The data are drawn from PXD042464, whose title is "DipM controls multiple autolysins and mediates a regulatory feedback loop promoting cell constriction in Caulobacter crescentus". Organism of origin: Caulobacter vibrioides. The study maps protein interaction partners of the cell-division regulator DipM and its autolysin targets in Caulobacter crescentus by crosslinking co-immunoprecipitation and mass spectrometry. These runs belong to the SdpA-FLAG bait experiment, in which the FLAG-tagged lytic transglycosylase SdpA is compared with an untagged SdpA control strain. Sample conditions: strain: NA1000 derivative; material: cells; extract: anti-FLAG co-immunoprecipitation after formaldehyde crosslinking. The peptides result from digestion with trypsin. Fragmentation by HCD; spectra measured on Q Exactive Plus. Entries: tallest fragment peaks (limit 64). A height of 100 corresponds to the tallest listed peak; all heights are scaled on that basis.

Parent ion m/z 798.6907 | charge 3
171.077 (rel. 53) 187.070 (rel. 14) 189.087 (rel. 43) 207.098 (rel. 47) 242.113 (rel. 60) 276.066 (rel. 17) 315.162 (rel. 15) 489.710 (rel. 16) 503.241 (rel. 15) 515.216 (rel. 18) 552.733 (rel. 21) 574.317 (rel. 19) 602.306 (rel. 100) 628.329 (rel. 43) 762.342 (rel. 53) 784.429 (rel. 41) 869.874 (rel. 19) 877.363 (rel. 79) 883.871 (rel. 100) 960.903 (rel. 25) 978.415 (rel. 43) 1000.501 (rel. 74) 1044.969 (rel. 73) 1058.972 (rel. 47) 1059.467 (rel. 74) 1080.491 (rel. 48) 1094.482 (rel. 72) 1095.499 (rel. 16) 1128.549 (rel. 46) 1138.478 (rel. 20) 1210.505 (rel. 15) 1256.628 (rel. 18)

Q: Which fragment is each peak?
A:
207.098 → y2 +ST
628.329 → y7
784.429 → y8 +R
1000.501 → y10 +SE
1128.549 → y11 +Q
1256.628 → y13 +GA
503.241 → b5
602.306 → b6 +V
762.342 → b7 +C[Carbamidomethyl]
877.363 → b8 +D
978.415 → b9 +T
489.710 → b9^2+
883.871 → b16^2+
960.903 → b18^2+ +PG
1058.972 → b20^2+ +PV
1094.482 → b21^2+ +A
189.087 → y2-H2O
276.066 → C[Carbamidomethyl]D internal
1059.467 → b20^2+ 13C

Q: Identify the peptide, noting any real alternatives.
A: {"RGGMTVC[Carbamidomethyl]DTC[Carbamidomethyl]GAQSERPGPVAST": "confident"}